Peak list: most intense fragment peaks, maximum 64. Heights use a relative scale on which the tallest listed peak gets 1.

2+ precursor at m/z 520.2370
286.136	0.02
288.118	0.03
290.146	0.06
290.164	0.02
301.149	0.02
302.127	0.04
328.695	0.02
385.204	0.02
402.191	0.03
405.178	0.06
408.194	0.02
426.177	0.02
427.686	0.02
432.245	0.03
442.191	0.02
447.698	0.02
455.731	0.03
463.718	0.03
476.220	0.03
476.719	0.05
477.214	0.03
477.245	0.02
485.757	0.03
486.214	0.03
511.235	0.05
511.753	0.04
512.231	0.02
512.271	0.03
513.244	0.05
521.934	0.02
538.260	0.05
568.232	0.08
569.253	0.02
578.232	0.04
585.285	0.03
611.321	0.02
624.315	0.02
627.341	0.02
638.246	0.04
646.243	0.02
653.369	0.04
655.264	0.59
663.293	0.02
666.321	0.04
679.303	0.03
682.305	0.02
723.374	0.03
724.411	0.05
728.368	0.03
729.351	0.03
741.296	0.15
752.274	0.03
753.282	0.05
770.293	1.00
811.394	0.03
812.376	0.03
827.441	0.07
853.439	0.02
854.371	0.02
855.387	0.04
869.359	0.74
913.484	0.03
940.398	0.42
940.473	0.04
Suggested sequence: VAVDSYDDR - 99%
Modified residues: none | Calculated mass: 1038.4618 Da | Bond coverage: 6 of 8 | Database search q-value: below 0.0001 | Observed mass: 1038.459 Da | Residues whose order the peaks leave open: Y6-D7, D8-R9
Peak identities: 290.15 = y2; 385.20 = b4; 426.18 = y7-18^2; 511.24 = p-18^2; 568.23 = y4; 638.25 = y5-17; 655.26 = y5; 752.27 = y6-18; 770.29 = y6; 869.36 = y7; 940.40 = y8

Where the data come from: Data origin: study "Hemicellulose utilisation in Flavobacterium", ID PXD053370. The sample originates from Flavobacterium sp. F52. Sample details: material: whole cells; medium: minimal A medium with glucose. The peptides come from proteins digested with trypsin. Measurements were performed with Orbitrap Fusion as the instrument.